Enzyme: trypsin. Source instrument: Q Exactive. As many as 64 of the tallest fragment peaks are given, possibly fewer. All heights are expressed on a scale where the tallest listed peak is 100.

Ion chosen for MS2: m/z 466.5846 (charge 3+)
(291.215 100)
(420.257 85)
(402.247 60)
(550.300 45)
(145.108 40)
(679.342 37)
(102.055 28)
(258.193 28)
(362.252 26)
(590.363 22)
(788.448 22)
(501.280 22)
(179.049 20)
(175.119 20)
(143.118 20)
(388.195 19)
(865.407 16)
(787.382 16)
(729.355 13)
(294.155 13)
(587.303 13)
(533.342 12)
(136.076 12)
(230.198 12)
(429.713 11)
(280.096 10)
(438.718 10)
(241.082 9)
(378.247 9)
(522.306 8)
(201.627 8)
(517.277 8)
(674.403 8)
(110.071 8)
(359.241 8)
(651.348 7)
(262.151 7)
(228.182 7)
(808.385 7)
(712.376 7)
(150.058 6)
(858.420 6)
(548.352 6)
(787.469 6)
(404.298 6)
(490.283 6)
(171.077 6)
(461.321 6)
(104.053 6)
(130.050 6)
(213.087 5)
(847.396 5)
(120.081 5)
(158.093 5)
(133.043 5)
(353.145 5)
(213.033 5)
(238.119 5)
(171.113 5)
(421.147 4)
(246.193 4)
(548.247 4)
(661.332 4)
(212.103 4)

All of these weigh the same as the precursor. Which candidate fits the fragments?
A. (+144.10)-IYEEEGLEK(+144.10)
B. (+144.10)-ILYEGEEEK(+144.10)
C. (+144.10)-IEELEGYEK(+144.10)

A

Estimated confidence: almost certain, 99%
Labelled peaks: immonium E 102.055 | immonium Y 136.076 | internal GL-CO 143.118 | tag ion 145.108 | internal GL 171.113 | y(2)-H2O++ 201.627 | a(1) 230.198 | b(1) 258.193 | y(1) 291.215 | y(2)-H2O 402.247 | y(2) 420.257 | a(3) 522.306 | y(3) 533.342 | b(3) 550.300 | y(4) 590.363 | a(4) 651.348 | b(4)-H2O 661.332 | b(4) 679.342 | b(5) 808.385 | b(6)-H2O 847.396 | b(6) 865.407